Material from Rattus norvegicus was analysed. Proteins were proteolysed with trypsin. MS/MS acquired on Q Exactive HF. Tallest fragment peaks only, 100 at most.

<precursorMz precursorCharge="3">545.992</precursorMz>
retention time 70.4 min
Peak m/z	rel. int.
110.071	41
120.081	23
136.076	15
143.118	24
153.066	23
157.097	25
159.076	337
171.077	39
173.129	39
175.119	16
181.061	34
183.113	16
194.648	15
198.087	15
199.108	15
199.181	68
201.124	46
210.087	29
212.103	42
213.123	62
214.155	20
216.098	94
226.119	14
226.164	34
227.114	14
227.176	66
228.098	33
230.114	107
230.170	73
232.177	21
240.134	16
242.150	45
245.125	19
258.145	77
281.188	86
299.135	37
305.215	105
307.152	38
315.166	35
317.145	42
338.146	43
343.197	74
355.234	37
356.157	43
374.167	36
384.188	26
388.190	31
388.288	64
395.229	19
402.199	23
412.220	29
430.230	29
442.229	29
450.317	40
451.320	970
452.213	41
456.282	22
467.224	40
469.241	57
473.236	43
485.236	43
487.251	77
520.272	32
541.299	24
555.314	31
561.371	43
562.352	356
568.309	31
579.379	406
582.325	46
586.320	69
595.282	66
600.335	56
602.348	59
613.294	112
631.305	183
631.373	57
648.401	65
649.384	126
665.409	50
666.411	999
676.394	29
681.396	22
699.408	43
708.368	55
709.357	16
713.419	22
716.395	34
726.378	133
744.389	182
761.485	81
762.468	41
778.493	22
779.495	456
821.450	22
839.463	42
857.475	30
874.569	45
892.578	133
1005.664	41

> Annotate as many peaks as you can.
666.41 y3+, 451.32 y1+, 779.50 y4+, 579.38 y2+, 562.35 y2-NH3+, 159.08 b2+, 631.31 b7+, 744.39 b8+, 726.38 b8-H2O+, 892.58 y5+, 649.38 y3-NH3+, 613.29 b7-H2O+, 230.11 internal TQ, 305.22 tag ion, 216.10 internal SQ, 761.49 y4-H2O+, 258.15 b3+, 343.20 internal TQL, 199.18 internal LL-CO, 227.18 internal LL, 648.40 y3-H2O+, 201.12 internal LS, 874.57 y5-H2O+, 242.15 internal QL, 561.37 y2-H2O+, 485.24 b6-H2O+, 317.15 internal STQ, 212.10 internal TQ-H2O, 839.46 b9-H2O+, 762.47 y4-NH3+, 1005.66 y6+, 173.13 internal LS-CO, 355.23 internal QLL, 299.14 internal STQ-H2O, 374.17 internal GSTQ, 315.17 b4+, 716.40 a8+, 226.16 y1++, 857.48 b9+, 430.23 internal STQL, 384.19 b5-H2O+, 157.10 internal VG, 402.20 b5+, 681.40 y10-NH3++, 456.28 internal TQLL, 214.16 internal QL-CO, 240.13 b3-H2O+, 183.11 internal LS-H2O, 198.09 internal SQ-H2O

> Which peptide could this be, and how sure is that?
#1 SAVGSTQLLLSQK[+304.2071] - almost certain

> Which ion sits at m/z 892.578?
m/z 892.578 is labelled y5+, which refers to the last 5 residues (LLSQK), charge 1+.

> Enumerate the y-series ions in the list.
y1, y2, y3, y4, y5 and y6.

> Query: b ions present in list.
b2, b3, b4, b5, b7, b8 and b9.

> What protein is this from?
Disks large-associated protein 3 (Dlgap3, P97838), residues 833 to 845.